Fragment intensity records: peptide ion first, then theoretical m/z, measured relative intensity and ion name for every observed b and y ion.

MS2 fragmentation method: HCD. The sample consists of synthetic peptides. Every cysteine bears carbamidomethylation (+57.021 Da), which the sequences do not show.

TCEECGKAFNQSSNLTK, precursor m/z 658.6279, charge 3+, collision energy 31
(147.113, 179) [y1+]
(248.160, 216) [y2+]
(262.086, 589) [b2+]
(391.128, 144) [b3+]
(562.320, 105) [y5+]
(647.841, 200) [y12++]
(649.352, 301) [y6+]
(727.856, 374) [y13++]
(792.378, 339) [y14++]
(856.899, 999) [y15++]
(891.453, 232) [y8+]
(936.914, 136) [y16++]
(1038.521, 128) [y9+]
(1109.559, 133) [y10+]

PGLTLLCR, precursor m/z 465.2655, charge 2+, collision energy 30
(155.081, 632) [b2+]
(175.119, 73) [y1+]
(268.166, 232) [b3+]
(335.150, 92) [y2+]
(369.213, 70) [b4+]
(448.234, 239) [y3+]
(482.297, 34) [b5+]
(561.318, 354) [y4+]
(595.381, 7) [b6+]
(662.365, 744) [y5+]
(775.449, 345) [y6+]
(832.471, 999) [y7+]

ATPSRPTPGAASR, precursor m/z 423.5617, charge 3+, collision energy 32
(173.092, 122) [b2+]
(175.119, 53) [y1+]
(270.145, 38) [b3+]
(279.653, 75) [y6++]
(333.188, 30) [y3+]
(404.225, 35) [y4+]
(456.754, 30) [y9++]
(461.247, 77) [y5+]
(500.270, 128) [y10++]
(548.797, 999) [y11++]
(558.299, 52) [y6+]
(756.400, 65) [y8+]

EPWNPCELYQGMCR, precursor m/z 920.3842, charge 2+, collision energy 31
(175.119, 66) [y1+]
(227.103, 45) [b2+]
(335.150, 60) [y2+]
(413.182, 26) [b3+]
(466.190, 26) [y3+]
(523.212, 218) [y4+]
(527.225, 52) [b4+]
(608.749, 14) [y9++]
(651.270, 146) [y5+]
(657.275, 162) [y10++]
(714.297, 13) [y11++]
(814.333, 283) [y6+]
(927.418, 220) [y7+]
(1056.460, 179) [y8+]
(1216.491, 135) [y9+]
(1313.544, 999) [y10+]
(1427.586, 163) [y11+]
(1613.666, 45) [y12+]

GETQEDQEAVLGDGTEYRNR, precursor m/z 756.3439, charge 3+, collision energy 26
(175.119, 14) [y1+]
(187.071, 258) [b2+]
(288.119, 116) [b3+]
(304.667, 14) [y4++]
(416.178, 32) [b4+]
(448.223, 123) [y7++]
(534.247, 111) [y9++]
(545.220, 63) [b5+]
(590.789, 193) [y10++]
(640.323, 107) [y11++]
(660.247, 19) [b6+]
(675.842, 260) [y12++]
(740.363, 259) [y13++]
(804.392, 305) [y14++]
(861.906, 717) [y15++]
(895.438, 49) [y7+]
(926.427, 999) [y16++]
(990.456, 297) [y17++]
(1040.980, 262) [y18++]

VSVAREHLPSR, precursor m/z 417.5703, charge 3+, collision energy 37
(175.119, 441) [y1+]
(180.106, 20) [y3++]
(187.108, 190) [b2+]
(236.648, 4) [y4++]
(262.151, 66) [y2+]
(305.177, 27) [y5++]
(359.204, 653) [y3+]
(369.698, 9) [y6++]
(390.212, 11) [b7++]
(447.749, 34) [y7++]
(472.288, 189) [y4+]
(483.267, 183) [y8++]
(513.314, 55) [b5+]
(532.802, 299) [y9++]
(576.318, 999) [y10++]
(609.347, 189) [y5+]
(642.357, 51) [b6+]
(738.389, 129) [y6+]
(779.416, 97) [b7+]